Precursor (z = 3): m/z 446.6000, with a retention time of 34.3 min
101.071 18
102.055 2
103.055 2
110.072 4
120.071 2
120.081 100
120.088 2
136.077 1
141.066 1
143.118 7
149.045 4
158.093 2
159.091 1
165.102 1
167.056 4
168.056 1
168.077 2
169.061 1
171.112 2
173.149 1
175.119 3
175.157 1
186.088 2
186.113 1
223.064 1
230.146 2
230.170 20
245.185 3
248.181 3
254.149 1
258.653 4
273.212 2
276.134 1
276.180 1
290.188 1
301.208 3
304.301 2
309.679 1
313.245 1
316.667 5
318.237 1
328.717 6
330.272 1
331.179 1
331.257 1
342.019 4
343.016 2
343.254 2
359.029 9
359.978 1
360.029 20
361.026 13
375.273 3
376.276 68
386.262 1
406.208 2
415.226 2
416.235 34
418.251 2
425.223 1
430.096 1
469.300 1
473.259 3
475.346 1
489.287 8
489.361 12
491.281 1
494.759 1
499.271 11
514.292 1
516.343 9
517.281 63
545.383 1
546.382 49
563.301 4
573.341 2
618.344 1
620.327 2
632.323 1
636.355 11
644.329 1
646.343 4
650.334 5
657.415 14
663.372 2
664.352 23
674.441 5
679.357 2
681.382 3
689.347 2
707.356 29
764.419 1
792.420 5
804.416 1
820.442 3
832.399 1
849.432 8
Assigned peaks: 120.08 imm(F), 376.28 y1, 517.28 b3, 546.38 y3, 416.24 b2, 664.35 b4, 230.17 cleaved tag, 101.07 imm(Q), 657.42 y4-NH3, 489.36 y2, 499.27 b3-H2O, 636.36 a4, 489.29 a3, 849.43 b6, 143.12 internal-GL-CO, 674.44 y4, 646.34 b4-H2O, 301.21 b1, 245.19 y2(2+), 186.09 internal-QG, 273.21 a1, 171.11 internal-GL, 158.09 internal-QG-CO, 276.13 internal-FQ, 832.40 b6-NH3
Proposed peptide: (+229.16)-ADTFQGLK(+229.16)
Assignment confidence: 99%
Modifications: a TMT 6/10/11-plex tag on the N-terminus and a TMT 6/10/11-plex tag on K8; Formula: C55[13C]8H102N12[15N]2O17; Theoretical neutral mass: 1336.7756 Da; Cleavages seen: 7 of 7; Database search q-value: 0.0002; Precursor neutral mass: 1336.778 Da

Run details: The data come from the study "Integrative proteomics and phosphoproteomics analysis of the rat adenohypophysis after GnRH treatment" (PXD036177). Sample from Rattus norvegicus. Experimental condition: material: adenohypophysis; multiplexed conditions: negative control and GnRH (gonadorelin) treated. Digestion protease: trypsin. For these measurements the instrument was Q Exactive HF and fragmentation was done by HCD.